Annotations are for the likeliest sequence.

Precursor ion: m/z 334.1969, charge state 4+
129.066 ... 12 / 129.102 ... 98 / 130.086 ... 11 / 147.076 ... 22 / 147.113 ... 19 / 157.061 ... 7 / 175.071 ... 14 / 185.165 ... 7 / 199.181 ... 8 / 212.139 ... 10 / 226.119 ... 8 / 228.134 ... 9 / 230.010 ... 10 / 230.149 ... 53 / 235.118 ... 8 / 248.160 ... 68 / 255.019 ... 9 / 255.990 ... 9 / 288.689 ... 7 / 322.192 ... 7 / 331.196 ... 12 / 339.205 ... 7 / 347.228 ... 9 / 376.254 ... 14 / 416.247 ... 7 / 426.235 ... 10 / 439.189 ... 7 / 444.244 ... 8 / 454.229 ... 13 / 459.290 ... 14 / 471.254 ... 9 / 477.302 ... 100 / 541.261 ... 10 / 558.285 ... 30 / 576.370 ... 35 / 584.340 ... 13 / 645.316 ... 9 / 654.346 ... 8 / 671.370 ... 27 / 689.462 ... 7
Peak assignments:
  129.102 y1-H2O
  130.086 y1-NH3
  147.076 a2
  147.113 y1
  157.061 b2-H2O
  175.071 b2
  228.134 int. LN
  230.149 y2-H2O
  248.160 y2
  288.689 y5^2
  331.196 int. TKT
  376.254 y3
  416.247 y11^3
  444.244 int. SDKL
  459.290 y4-H2O
  471.254 b9-NH3^2
  477.302 y4
  576.370 y5
  645.316 b6
ID: SSDKLNLVTKTK (confidence 0.99)
Mods: none
Formula: C57H104N16O20
Calculated mass: 1332.7613 Da
Precursor mass error: -2.1 ppm
Intensity explained: 69%
Cleavages seen: 8 of 11
From protein: WD repeat-containing protein 20 (WDR20, Q8TBZ3)
Protein positions: 491-502
Taxon: Homo sapiens
Observed mass: 1332.758 Da

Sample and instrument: The sample under study is from Homo sapiens. The protease here was trypsin. Ions fragmented via HCD.